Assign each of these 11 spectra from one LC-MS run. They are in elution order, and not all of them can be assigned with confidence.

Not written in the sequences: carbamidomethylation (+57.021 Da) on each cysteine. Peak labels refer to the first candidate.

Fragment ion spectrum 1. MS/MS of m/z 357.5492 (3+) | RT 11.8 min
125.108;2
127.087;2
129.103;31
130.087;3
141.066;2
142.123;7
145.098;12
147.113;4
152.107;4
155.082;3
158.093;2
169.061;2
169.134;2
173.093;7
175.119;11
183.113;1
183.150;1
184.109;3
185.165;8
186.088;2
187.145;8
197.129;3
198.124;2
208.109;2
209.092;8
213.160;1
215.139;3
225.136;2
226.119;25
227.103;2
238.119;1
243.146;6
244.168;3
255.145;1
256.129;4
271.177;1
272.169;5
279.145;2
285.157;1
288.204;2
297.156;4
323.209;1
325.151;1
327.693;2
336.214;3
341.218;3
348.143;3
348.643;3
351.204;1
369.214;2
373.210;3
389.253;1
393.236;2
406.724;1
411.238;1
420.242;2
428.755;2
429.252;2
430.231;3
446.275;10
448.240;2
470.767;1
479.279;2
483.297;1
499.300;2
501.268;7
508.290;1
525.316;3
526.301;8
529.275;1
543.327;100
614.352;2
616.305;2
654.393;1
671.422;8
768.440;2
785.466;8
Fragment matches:
- y5, 543.327
- internal-TA-CO, 145.098
- y1, 175.119
- y4, 446.275
- a2, 187.145
- y6, 671.422
- y5-NH3, 526.301
- y7, 785.466
- internal-TA, 173.093
- internal-NK, 243.146
- y5(2+), 272.169
- internal-PGT, 256.129
- b2, 215.139
- internal-PG, 155.082
- y5-H2O, 525.316
- b2-H2O, 197.129
- y6(2+), 336.214
- internal-AN, 186.088
- y1-NH3, 158.093
- y7-NH3, 768.440
- y9(2+), 479.279
- internal-PGTI, 369.214
- y2, 288.204
- y8-NH3(2+), 420.242
- y4-NH3, 429.252
- y8(2+), 428.755
- internal-PG-CO, 127.087
- y7(2+), 393.236
- internal-ANKP, 411.238
- y2-NH3, 271.177
- y3, 389.253
- internal-PGT-H2O, 238.119
- y9-NH3(2+), 470.767
- y6-NH3, 654.393
Top hit: LTANKPGTIR
Confidence: confident
Matched intensity: 58%
Measured neutral mass: 1069.626 Da

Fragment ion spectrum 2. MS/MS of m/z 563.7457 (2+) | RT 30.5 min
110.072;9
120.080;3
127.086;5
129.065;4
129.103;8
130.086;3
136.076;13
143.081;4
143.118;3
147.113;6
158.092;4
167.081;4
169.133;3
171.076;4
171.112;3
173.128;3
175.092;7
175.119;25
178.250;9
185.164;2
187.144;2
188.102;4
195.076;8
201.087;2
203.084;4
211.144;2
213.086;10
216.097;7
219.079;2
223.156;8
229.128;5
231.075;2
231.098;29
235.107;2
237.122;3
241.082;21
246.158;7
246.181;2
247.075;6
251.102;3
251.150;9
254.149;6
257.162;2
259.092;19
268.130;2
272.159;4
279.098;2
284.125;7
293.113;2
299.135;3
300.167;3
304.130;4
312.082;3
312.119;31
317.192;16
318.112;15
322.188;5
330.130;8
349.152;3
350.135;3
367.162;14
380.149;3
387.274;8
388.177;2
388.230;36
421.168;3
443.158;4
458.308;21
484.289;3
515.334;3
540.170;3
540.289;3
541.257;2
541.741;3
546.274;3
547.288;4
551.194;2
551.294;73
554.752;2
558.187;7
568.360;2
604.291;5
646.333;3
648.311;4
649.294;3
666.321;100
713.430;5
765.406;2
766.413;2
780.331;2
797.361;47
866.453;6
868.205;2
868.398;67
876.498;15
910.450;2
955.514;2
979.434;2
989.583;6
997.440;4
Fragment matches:
- y6, 666.321
- y5, 551.294
- y8, 868.398
- y7, 797.361
- y4, 388.230
- b3-H2O, 312.119
- a2, 231.098
- y1, 175.119
- b2-H2O, 241.082
- b2, 259.092
- y3, 317.192
- internal-AMD, 318.112
- imm Y, 136.076
- b3, 330.130
- internal-AM-CO, 175.092
- y2, 246.158
- b5-H2O, 558.187
- internal-MD, 247.075
- y2-NH3, 229.128
- y1-NH3, 158.092
- internal-AM, 203.084
- y9, 997.440
- y6-H2O, 648.311
- b4-H2O, 443.158
- internal-AA, 143.081
- internal-DYA, 350.135
- y3-NH3, 300.167
- internal-DY-CO, 251.102
- y6-NH3, 649.294
- internal-EA, 201.087
- y9-H2O, 979.434
- internal-YA, 235.107
- internal-MD-CO, 219.079
- y7-NH3, 780.331
- internal-DY, 279.098
Top hit: EEAMDYAAAR
Confidence: confident
Matched intensity: 66%
Measured neutral mass: 1125.477 Da
Probably co-isolated: HLYASPVLAR, charge 2, m/z 563.82; its peaks: b2 251.150, y4 458.308, y7 713.430, y8 876.498, y9 989.583

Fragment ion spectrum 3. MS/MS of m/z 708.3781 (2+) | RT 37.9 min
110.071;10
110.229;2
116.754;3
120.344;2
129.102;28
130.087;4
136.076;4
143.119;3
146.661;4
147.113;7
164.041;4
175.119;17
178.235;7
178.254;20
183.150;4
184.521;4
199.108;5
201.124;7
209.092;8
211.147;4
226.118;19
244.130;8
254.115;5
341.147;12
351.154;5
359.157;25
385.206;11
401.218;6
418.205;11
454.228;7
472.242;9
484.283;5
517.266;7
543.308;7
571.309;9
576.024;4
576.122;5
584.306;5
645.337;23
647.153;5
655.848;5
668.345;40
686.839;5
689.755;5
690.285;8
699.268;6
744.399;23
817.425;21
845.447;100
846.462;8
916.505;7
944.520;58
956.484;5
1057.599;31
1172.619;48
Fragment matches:
- y8, 845.447
- y9, 944.520
- y11, 1172.619
- y10, 1057.599
- b3, 359.157
- y7, 744.399
- y6, 645.337
- b2-H2O, 226.118
- y1, 175.119
- b3-H2O, 341.147
- y4, 418.205
- b4, 472.242
- b5, 571.309
- b2, 244.130
- internal-VT, 201.124
- b4-H2O, 454.228
- y5, 517.266
Top hit: DKDLVTVQVGGER
Confidence: confident
Matched intensity: 59%
Measured neutral mass: 1414.742 Da

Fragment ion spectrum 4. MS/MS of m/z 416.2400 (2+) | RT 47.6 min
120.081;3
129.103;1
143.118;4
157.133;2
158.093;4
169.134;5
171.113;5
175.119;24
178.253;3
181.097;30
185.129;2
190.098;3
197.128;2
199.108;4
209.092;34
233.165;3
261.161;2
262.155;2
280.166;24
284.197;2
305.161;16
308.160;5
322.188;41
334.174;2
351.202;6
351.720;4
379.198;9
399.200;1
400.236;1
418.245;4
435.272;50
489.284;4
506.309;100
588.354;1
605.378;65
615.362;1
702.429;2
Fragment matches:
- y4, 506.309
- y5, 605.378
- y3, 435.272
- y2, 322.188
- b2-H2O, 209.092
- y1, 175.119
- y2-NH3, 305.161
- b4-H2O, 379.198
- b3-H2O, 308.160
- internal-PV-CO, 169.134
- internal-VA, 171.113
- internal-VA-CO, 143.118
- y3-NH3, 418.245
- y6(2+), 351.720
- y4-NH3, 489.284
- y1-NH3, 158.093
- a2, 199.108
- imm F, 120.081
- internal-LF-CO, 233.165
- y6, 702.429
- internal-AL-CO, 157.133
- internal-LF, 261.161
- internal-VAL, 284.197
- internal-PV, 197.128
- internal-AL, 185.129
- y5-NH3, 588.354
Top hit: EPVALFR
Confidence: confident
Matched intensity: 84%
Measured neutral mass: 830.465 Da

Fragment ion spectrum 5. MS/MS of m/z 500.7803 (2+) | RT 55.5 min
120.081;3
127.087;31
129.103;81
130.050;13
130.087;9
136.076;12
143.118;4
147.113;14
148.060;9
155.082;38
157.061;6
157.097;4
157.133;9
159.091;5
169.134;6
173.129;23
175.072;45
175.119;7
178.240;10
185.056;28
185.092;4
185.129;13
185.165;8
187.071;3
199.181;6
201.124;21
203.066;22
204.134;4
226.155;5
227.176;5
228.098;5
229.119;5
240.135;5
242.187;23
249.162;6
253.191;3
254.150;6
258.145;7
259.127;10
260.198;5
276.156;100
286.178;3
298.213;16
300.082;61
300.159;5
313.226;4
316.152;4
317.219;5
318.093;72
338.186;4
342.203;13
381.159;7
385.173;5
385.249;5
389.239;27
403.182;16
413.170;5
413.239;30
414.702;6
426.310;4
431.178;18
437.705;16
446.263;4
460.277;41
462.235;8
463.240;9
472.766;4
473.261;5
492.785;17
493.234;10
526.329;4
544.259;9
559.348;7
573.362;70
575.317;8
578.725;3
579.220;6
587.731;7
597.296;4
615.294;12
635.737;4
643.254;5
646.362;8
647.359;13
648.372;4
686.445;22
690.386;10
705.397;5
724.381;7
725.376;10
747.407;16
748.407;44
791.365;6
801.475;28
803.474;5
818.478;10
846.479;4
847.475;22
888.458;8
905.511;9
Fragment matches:
- y2, 276.156
- y1-H2O, 129.103
- b2, 155.082
- a2, 127.087
- y6, 747.407
- y1, 147.113
- y2-NH3, 259.127
- y1-NH3, 130.087
- y3, 462.235
- y4, 575.317
- y5, 646.362
- y2-H2O, 258.145
- b3, 254.150
- a3, 226.155
- imm W, 159.091
- y7, 846.479
Top hit: GPVTALWEK
Confidence: fairly confident
Matched intensity: 25%
Measured neutral mass: 999.546 Da

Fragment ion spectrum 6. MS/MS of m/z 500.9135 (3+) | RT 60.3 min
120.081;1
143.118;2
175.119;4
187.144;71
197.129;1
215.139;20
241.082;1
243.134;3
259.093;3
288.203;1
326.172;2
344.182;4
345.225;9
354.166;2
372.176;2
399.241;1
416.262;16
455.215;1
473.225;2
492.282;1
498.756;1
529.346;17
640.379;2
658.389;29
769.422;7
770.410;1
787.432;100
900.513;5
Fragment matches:
- y1, 175.119
- y9(2+), 498.756
- imm F, 120.081
Top hit: IFEDPSGWGISHR
Confidence: tentative
Measured neutral mass: 1499.719 Da
Probably co-isolated: TLEELAGIR, charge 2, m/z 501.29; its peaks: b2 215.139, y2 288.203, b3 344.182, y3 345.225, y4 416.262, b4 473.225, y5 529.346, y6 658.389, y7 787.432, y8 900.513

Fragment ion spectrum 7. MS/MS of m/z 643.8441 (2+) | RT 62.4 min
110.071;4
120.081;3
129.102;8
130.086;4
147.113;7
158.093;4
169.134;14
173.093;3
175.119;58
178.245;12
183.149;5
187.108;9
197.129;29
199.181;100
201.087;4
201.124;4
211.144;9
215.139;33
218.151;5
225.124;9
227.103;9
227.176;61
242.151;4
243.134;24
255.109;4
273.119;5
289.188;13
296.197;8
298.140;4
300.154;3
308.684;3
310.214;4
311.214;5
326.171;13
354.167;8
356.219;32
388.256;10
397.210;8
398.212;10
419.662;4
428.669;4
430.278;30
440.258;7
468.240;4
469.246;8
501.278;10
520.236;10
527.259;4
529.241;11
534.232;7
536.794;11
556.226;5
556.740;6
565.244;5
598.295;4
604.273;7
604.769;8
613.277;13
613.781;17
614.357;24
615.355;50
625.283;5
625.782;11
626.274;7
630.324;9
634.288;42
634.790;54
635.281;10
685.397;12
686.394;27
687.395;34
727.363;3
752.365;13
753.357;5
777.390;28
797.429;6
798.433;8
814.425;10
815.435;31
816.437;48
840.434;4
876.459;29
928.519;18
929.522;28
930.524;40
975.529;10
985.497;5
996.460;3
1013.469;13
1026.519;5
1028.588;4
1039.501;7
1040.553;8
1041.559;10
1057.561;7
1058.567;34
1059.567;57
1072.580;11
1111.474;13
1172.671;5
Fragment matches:
- y1, 175.119
- y8, 876.459
- y7, 777.390
- y10, 1072.580
- y10(2+), 536.794
- y5, 501.278
- y9, 975.529
- a2, 187.108
- y6, 630.324
- y1-NH3, 158.093
- imm F, 120.081
Top hit: DVPVVFEGTPAR
Confidence: fairly confident
Matched intensity: 12%
Measured neutral mass: 1285.674 Da

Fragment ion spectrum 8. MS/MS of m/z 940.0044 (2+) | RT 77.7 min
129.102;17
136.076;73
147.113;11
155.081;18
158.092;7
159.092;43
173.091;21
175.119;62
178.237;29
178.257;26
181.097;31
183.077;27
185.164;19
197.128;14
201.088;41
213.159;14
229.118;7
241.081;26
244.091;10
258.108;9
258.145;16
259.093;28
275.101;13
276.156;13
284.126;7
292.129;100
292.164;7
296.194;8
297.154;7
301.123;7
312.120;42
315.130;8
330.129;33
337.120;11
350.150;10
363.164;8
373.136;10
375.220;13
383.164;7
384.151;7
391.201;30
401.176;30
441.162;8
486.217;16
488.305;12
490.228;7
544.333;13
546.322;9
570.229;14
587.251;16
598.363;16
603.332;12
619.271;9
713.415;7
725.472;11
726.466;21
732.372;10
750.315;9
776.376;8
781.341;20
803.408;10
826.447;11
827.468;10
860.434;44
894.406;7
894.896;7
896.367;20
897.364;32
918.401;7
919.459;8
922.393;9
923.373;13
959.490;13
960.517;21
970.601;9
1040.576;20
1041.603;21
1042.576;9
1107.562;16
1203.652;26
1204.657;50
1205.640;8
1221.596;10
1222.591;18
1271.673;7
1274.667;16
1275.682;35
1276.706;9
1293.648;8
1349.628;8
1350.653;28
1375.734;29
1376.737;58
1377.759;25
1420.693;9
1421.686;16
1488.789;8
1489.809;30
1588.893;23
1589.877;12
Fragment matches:
- b2, 292.129
- imm Y, 136.076
- y1, 175.119
- b3, 391.201
- y12, 1375.734
- y10, 1203.652
- y9, 1040.576
- y5, 598.363
- y11, 1274.667
- b2-NH3, 275.101
- y7, 826.447
- y13, 1488.789
- y1-NH3, 158.092
Top hit: YQVITAYTLNNPNVIR
Confidence: confident
Matched intensity: 22%
Measured neutral mass: 1877.994 Da
Probably co-isolated: EAEEAGADFVGAEDLVEK, charge 2, m/z 939.94; its peaks: y1 147.113, b2 201.088, y2 276.156, b3 330.129, y3 375.220, y4 488.305, y5 603.332, y6 732.372, y7 803.408, y8 860.434, y11 1221.596, y14 1420.693

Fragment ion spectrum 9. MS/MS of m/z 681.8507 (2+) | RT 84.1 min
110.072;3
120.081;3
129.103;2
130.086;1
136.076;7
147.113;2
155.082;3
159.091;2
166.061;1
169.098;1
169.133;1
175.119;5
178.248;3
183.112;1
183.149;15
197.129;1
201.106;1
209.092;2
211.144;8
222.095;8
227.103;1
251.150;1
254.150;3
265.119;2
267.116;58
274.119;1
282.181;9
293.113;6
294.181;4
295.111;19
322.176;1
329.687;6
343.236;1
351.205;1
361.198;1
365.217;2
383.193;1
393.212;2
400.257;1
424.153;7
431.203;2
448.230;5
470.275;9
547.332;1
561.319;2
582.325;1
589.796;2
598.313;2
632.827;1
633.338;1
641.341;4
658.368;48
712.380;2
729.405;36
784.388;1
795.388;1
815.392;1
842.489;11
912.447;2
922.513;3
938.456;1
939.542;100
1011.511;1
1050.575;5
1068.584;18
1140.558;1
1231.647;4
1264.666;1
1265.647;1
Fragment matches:
- y8, 939.542
- a2, 267.116
- y5, 658.368
- y6, 729.405
- b2, 295.111
- y9, 1068.584
- internal-PI-CO, 183.149
- y7, 842.489
- internal-PIA, 282.181
- y8(2+), 470.275
- internal-PI, 211.144
- b3, 424.153
- imm Y, 136.076
- y5(2+), 329.687
- internal-YE, 293.113
- y1, 175.119
- y9-H2O, 1050.575
- y3, 448.230
- y10, 1231.647
- y5-NH3, 641.341
- y8-NH3, 922.513
- y6-NH3, 712.380
- y4, 561.319
- imm W, 159.091
- internal-YE-CO, 265.119
- internal-EP-H2O, 209.092
- y3-NH3, 431.203
- y2, 361.198
- internal-EP, 227.103
- internal-AP, 169.098
- internal-SW, 274.119
Top hit: MYEPIAPISWR
Confidence: confident
Matched intensity: 85%
Measured neutral mass: 1361.687 Da

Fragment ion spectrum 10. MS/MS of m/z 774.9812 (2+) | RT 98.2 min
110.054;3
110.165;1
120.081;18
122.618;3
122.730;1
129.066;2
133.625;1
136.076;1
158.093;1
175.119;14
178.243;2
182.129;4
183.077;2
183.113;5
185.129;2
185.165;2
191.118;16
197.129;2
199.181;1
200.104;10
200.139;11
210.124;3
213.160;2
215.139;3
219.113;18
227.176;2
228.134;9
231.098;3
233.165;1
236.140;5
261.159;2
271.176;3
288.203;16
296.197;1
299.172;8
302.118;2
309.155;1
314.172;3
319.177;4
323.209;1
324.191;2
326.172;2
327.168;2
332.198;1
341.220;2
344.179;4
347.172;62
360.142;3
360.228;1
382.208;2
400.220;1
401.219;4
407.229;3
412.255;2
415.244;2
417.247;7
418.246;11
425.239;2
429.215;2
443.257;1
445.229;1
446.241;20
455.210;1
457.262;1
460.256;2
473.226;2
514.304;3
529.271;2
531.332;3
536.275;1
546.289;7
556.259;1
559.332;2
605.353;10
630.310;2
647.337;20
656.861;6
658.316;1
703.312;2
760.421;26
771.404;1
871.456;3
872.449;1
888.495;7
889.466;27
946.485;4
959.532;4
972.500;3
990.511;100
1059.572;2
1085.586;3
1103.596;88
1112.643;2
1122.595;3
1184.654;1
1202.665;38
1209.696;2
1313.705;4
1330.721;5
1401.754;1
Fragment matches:
- y2, 288.203
- y1, 175.119
- y12(2+), 605.353
- y2-NH3, 271.176
- y5-NH3, 514.304
- y12, 1209.696
- y11, 1112.643
- b2, 227.176
- y4-NH3, 443.257
- y1-NH3, 158.093
- a2, 199.181
Top hit: ILLPPNGLLSAATLR
Confidence: fairly confident
Matched intensity: 8%
Measured neutral mass: 1547.948 Da

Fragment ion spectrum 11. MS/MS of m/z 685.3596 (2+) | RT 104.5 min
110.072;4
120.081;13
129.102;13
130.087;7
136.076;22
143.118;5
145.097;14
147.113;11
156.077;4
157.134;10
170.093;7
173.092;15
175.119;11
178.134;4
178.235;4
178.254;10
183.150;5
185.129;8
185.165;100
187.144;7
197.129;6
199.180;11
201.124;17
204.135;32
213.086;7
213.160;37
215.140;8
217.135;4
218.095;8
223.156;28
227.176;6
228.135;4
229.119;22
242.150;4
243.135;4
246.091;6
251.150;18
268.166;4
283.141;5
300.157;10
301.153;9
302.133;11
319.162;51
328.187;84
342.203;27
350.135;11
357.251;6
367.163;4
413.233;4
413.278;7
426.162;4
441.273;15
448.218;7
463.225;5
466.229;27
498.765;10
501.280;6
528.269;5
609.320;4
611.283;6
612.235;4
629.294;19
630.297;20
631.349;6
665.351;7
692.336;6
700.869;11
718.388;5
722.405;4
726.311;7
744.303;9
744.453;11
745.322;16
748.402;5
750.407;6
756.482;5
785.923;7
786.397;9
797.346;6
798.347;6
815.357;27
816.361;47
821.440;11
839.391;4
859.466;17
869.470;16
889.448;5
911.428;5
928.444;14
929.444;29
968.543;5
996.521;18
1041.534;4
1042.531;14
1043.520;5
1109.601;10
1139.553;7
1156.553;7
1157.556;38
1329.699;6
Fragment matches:
- a2, 185.165
- y5(2+), 328.187
- y9, 1157.556
- b2, 213.160
- b3, 342.203
- imm Y, 136.076
- imm F, 120.081
- y1, 175.119
- b7, 786.397
- y9-H2O, 1139.553
Top hit: LVEELMAYVFR
Confidence: leaning
Measured neutral mass: 1368.705 Da
Probably co-isolated: TAELAAVAGYLHDIGNVVSR, charge 3, m/z 686.03; its peaks: b2 173.092, b3 302.133, y6 631.349, y8 859.466, y9 996.521, y10 1109.601, y12 1329.699

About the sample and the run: Sampled organism(s): Moorella thermoacetica ATCC 39073. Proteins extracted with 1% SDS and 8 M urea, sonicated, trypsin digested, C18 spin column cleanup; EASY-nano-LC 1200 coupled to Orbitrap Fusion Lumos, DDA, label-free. The sample: strain: ATCC 39073. Proteolytic enzyme: trypsin. The instrument in this experiment was Orbitrap Fusion Lumos; ions were fragmented by HCD.